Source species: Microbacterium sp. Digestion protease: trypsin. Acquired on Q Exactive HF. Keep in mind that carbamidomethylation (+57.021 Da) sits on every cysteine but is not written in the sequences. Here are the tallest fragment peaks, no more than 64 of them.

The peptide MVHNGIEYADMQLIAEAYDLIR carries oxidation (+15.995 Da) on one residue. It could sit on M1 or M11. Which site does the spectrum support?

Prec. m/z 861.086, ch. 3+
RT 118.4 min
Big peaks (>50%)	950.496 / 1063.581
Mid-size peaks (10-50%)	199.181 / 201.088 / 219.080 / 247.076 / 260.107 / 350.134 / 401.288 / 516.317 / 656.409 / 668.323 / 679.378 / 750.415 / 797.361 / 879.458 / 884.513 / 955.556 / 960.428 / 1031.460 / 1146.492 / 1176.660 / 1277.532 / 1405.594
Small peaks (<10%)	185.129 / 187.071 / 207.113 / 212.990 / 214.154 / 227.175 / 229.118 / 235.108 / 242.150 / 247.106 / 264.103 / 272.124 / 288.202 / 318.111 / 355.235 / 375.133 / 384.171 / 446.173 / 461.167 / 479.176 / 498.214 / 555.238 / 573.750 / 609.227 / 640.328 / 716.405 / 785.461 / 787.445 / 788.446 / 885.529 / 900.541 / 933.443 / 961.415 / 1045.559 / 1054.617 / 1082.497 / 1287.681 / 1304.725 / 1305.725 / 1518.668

Assigned site M1: M[+15.9949]VHNGIEYADMQLIAEAYDLIR. There is a fit between b7 at 797.361, b9 at 1031.460 and b10 at 1146.492 and M1, and none between b7 at 797.361, b9 at 1031.460 and b10 at 1146.492 and M11.

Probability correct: 99%
Peak annotations: 950.496 (y8), 1063.581 (y9), 879.458 (y7), 1146.492 (b10), 750.415 (y6), 797.361 (b7), 679.378 (y5), 1176.660 (y10), 401.288 (y3), 260.107 (internal MQ), 350.134 (internal YAD), 516.317 (y4), 1031.460 (b9), 219.080 (internal DM-CO), 960.428 (b8), 668.323 (b6), 1277.532 (b11), 199.181 (internal LI-CO), 1405.594 (b12), 247.076 (internal DM), 201.088 (internal AE), 288.202 (y2), 375.133 (internal DMQ), 185.129 (internal IA), 272.124 (internal AEA), 235.108 (internal YA), 1082.497 (b10-CH4SO), 242.150 (internal QL), 498.214 (b4), 1305.725 (y11 iso1), 1304.725 (y11), 207.113 (internal YA-CO), 573.750 (b10(2+)), 446.173 (internal ADMQ), 227.175 (internal LI), 384.171 (b3), 1518.668 (b13), 479.176 (internal EYAD), 187.071 (internal AD), 229.118 (internal DL), 214.154 (internal QL-CO), 555.238 (b5), 355.235 (internal QLI), 318.111 (internal ADM), 640.328 (a6)